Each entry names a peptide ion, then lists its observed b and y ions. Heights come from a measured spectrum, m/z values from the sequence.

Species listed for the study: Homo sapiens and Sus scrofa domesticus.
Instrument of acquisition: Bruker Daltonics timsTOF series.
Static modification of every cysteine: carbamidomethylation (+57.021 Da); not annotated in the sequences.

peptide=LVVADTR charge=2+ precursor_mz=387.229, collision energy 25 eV
213.160 | 48% <b2>
276.167 | 5% <y2>
391.194 | 34% <y3>
462.231 | 100% <y4>
561.299 | 98% <y5>
660.367 | 15% <y6>

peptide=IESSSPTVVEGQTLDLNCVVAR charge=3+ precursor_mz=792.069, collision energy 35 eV
302.665 | 61% <y5++>
345.224 | 100% <y3>
417.198 | 38% <b4>
444.293 | 83% <y4>
530.284 | 81% <y9++>
580.808 | 73% <y10++>
604.324 | 62% <y5>
673.348 | 74% <y12++>
702.330 | 81% <b7>
718.366 | 42% <y6>
787.404 | 100% <y14++>
801.399 | 66% <b8>
831.451 | 53% <y7>
900.467 | 51% <b9>
946.477 | 9% <y8>
1029.510 | 32% <b10>
1059.562 | 20% <y9>
1066.536 | 38% <y20++>
1086.531 | 35% <b11>
1160.609 | 50% <y10>
1214.590 | 19% <b12>

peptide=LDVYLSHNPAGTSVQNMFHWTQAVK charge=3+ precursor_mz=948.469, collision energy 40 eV
328.187 | 100% <b3>
631.311 | 74% <y10++>
732.404 | 12% <y6>
848.918 | 55% <b16++>
869.463 | 56% <y7>
942.468 | 51% <b8>
1008.491 | 11% <y18++>
1200.066 | 11% <b21++>

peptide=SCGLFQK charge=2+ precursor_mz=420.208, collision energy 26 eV
305.091 | 12% <b3>
418.175 | 6% <b4>
422.240 | 28% <y3>
535.324 | 12% <y4>
565.244 | 8% <b5>
592.345 | 100% <y5>
752.376 | 10% <y6>

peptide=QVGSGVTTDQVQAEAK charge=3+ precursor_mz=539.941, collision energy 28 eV
285.156 | 39% <b3>
418.230 | 69% <y4>
429.209 | 56% <b5>
528.278 | 38% <b6>
546.288 | 66% <y5>
595.307 | 100% <y11++>
629.325 | 9% <b7>
645.357 | 20% <y6>
730.373 | 54% <b8>
773.415 | 52% <y7>
845.400 | 8% <b9>
888.442 | 61% <y8>
989.490 | 8% <y9>

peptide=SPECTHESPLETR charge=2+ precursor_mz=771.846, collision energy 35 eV
276.167 | 52% <y2>
314.135 | 99% <b3>
474.165 | 91% <b4>
615.346 | 60% <y5>
702.378 | 52% <y6>
712.272 | 81% <b6>
831.421 | 92% <y7>
841.315 | 67% <b7>
928.346 | 100% <b8>
968.480 | 77% <y8>
1069.527 | 61% <y9>
1138.483 | 35% <b10>
1267.526 | 40% <b11>

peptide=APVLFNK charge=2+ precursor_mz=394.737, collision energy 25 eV
261.156 | 34% <y2>
408.224 | 100% <y3>
521.308 | 55% <y4>
620.377 | 87% <y5>
717.429 | 44% <y6>

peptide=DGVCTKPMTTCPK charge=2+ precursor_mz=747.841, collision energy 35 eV
244.166 | 92% <y2>
272.124 | 66% <b3>
404.196 | 29% <y3>
432.155 | 36% <b4>
505.244 | 40% <y4>
533.202 | 9% <b5>
606.292 | 39% <y5>
834.385 | 100% <y7>
962.480 | 19% <y8>
1063.527 | 33% <y9>
1091.486 | 23% <b10>
1223.558 | 39% <y10>
1251.517 | 72% <b11>